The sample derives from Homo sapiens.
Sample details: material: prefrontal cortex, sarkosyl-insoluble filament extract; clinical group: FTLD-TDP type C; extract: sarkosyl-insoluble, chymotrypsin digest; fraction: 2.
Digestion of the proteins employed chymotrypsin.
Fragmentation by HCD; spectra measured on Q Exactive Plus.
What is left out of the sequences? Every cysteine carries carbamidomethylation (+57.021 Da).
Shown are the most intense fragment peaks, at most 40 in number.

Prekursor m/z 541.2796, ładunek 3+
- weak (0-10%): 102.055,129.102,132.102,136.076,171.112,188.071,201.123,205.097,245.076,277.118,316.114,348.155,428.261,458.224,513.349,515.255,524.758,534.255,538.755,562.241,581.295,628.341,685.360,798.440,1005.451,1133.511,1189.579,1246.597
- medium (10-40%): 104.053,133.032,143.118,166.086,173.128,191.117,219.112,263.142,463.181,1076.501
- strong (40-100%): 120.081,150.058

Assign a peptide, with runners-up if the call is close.
FAEDVGSNKGAIIGLM, 0.99

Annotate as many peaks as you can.
150.058: y1 | 120.081: immonium F | 104.053: immonium M | 1076.501: b11 | 219.112: b2 | 191.117: a2 | 143.118: int(IG-CO) | 263.142: y2 | 463.181: b4 | 1189.579: b12 | 102.055: immonium E | 171.112: int(IG) | 316.114: int(AED) | 538.755: b11²⁺ | 348.155: b3 | 245.076: int(ED) | 1005.451: b10

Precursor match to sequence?
The calculated m/z equals 541.2800; accordingly, the error equals -0.7 ppm.